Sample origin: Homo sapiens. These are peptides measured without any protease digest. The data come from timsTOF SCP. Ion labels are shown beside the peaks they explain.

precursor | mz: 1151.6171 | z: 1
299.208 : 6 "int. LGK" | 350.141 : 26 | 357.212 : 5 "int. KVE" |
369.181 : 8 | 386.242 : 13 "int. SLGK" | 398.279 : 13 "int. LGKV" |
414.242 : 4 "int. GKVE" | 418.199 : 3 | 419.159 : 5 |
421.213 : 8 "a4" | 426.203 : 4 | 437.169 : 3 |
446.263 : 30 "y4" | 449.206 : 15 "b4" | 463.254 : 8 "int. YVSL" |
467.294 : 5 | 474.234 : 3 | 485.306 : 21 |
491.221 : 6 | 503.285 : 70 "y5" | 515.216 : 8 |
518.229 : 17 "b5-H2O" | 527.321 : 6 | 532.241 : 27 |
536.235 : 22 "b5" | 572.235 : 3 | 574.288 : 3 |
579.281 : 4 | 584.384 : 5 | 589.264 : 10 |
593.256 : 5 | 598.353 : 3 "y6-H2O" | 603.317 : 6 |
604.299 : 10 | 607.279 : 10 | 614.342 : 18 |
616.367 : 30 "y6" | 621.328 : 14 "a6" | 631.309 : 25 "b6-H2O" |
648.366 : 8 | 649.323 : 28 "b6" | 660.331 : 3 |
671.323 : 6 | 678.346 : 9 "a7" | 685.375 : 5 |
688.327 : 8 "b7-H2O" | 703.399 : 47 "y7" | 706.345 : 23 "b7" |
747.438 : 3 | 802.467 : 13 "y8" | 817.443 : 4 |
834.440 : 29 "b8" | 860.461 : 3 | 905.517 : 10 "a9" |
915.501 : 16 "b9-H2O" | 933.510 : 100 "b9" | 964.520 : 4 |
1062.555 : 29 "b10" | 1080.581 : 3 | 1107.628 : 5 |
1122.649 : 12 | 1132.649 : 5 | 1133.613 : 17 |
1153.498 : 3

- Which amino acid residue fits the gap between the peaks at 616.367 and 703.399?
  Observed 87.032, residue mass 87.032, matched to serine (S).

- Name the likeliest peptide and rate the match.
  GEYVSLGKVEA
Match probability: 99%
Alternative assignments: none found